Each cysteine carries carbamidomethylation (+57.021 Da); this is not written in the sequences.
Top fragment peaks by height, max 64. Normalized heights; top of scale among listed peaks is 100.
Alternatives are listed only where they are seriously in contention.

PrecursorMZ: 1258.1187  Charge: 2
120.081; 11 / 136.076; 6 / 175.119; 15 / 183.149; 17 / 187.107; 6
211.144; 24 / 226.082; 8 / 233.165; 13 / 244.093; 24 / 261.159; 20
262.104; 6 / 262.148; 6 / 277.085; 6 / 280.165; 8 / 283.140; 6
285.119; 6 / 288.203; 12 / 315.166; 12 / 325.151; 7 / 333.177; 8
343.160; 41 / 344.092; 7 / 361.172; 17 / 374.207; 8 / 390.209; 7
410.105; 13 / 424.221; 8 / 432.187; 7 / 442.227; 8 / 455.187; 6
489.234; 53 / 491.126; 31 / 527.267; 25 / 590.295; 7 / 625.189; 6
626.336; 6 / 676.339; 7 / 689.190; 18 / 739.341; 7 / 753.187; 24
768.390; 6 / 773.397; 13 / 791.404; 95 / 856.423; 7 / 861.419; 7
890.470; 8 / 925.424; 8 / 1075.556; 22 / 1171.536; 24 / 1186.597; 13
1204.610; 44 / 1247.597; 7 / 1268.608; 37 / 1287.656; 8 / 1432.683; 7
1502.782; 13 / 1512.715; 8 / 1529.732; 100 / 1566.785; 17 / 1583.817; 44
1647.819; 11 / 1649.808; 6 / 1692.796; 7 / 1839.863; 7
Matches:
- IFISNTFYPGQGDNAVPSW(+3.99)ELR	very likely
Mods: oxidation to kynurenine on W19; Calculated monoisotopic mass: 2514.2179 Da; Error: +2.0 ppm; Share of listed intensity explained: 37%; Backbone bonds with an ion: 11 of 21; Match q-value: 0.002; Observed mass: 2514.223 Da; Order not shown by the fragments: I1-F2, I3-T6, G10-Q11, G12-D13, N14-A15, P17-E20
Assignments:
F immonium: 120.081
Y immonium: 136.076
y1: 175.119
a2: 233.165
b2: 261.159
internal-PGQ: 283.140
y2: 288.203
internal-ISN: 315.166
internal-PGQGD: 455.187
y4-NH3: 590.295
y5-H2O: 676.339
y6-H2O: 773.397
y6: 791.404
y7: 890.470
y9: 1075.556
y11: 1247.597
y13: 1432.683
y14-NH3: 1512.715
y14: 1529.732
y15: 1692.796
y16: 1839.863

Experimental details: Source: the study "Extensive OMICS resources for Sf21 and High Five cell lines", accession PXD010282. Species in the dataset: Spodoptera frugiperda and Trichoplusia ni. The sample: strain: Sf21; material: cells; extract: tryptic peptides, high pH reversed-phase prefractionated; method: MaxQuant Andromeda peak list, HCD FTMS. Cleavage enzyme: trypsin. The software merged each recognised isotope cluster into one peak at charge 1.